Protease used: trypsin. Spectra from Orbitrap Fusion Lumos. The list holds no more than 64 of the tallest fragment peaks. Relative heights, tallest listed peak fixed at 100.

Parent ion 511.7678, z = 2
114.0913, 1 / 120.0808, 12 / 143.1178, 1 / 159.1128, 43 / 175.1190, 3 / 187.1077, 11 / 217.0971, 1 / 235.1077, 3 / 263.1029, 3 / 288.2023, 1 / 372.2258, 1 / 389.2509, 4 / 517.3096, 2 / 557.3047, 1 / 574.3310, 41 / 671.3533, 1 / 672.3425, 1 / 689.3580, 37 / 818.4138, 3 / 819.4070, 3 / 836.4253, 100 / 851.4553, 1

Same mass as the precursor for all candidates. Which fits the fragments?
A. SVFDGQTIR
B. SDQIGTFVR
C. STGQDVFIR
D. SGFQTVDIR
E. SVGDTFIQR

Select A (SVFDGQTIR). Series b and y, matched ions: 8 for A, 1 for B, 2 for C, 2 for D and 3 for E.

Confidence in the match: almost certain, 99%
Identified fragments: 175.1190 y1; 288.2023 y2; 389.2509 y3; 517.3096 y4; 574.3310 y5; 689.3580 y6; 836.4253 y7; 187.1077 b2; 372.2258 y3-NH3; 557.3047 y5-NH3; 671.3533 y6-H2O; 818.4138 y7-H2O; 819.4070 y7-NH3; 159.1128 a2; 235.1077 internal-FD-CO; 263.1029 internal-FD; 120.0808 F immonium